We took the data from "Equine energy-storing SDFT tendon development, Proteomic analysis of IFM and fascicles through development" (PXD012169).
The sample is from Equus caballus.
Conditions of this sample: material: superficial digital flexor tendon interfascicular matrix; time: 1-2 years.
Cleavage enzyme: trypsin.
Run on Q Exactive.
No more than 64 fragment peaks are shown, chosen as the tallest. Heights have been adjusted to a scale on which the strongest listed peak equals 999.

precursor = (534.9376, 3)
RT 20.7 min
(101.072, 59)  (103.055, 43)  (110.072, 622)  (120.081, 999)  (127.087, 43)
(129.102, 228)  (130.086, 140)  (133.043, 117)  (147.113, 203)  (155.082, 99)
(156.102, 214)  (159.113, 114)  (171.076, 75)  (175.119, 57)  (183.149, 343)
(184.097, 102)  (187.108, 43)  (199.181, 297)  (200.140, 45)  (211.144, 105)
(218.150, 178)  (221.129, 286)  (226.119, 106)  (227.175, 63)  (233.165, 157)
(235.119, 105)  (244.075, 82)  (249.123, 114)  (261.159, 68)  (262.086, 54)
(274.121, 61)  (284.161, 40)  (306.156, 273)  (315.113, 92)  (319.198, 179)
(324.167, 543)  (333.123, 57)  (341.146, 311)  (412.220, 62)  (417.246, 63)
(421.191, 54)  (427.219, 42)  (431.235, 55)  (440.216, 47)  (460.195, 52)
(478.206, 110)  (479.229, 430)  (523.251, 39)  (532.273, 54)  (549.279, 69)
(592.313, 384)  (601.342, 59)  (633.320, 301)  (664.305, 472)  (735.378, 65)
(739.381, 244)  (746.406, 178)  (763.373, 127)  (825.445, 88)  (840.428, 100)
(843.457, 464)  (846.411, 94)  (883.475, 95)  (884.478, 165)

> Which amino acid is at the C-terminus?
K, that is, lysine.

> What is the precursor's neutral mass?
1601.791 Da = 3 × (m/z − 1.00728).

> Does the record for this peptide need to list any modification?
Yes, the peptide is modified: carbamidomethylation on C12.

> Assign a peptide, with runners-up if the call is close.
SVHPGADVTFIC(+57.02)TAK
Match confidence: 99%

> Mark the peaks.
[(110.072, "H immonium"), (120.081, "F immonium"), (127.087, "int(PG-CO)"), (129.102, "y1-H2O"), (130.086, "y1-NH3"), (133.043, "C(cam) immonium"), (147.113, "y1"), (155.082, "int(PG)"), (159.113, "a2"), (187.108, "b2"), (200.140, "y2-H2O"), (218.150, "y2"), (221.129, "int(TF-CO)"), (226.119, "int(PGA)"), (233.165, "int(FI-CO)"), (235.119, "int(HP)"), (244.075, "int(C(+57.02)T-H2O)"), (249.123, "int(TF)"), (261.159, "int(FI)"), (262.086, "int(C(+57.02)T)"), (274.121, "int(IC(+57.02))"), (306.156, "b3-H2O"), (315.113, "int(C(+57.02)TA-H2O)"), (319.198, "y3"), (324.167, "b3"), (333.123, "int(C(+57.02)TA)"), (341.146, "int(PGAD)"), (421.191, "int(FIC(+57.02))"), (427.219, "y12^3+"), (440.216, "int(PGADV)"), (479.229, "y4"), (549.279, "b6"), (592.313, "y5"), (664.305, "b7"), (735.378, "a8"), (739.381, "y6"), (763.373, "b8"), (840.428, "y7"), (846.411, "b9-H2O")]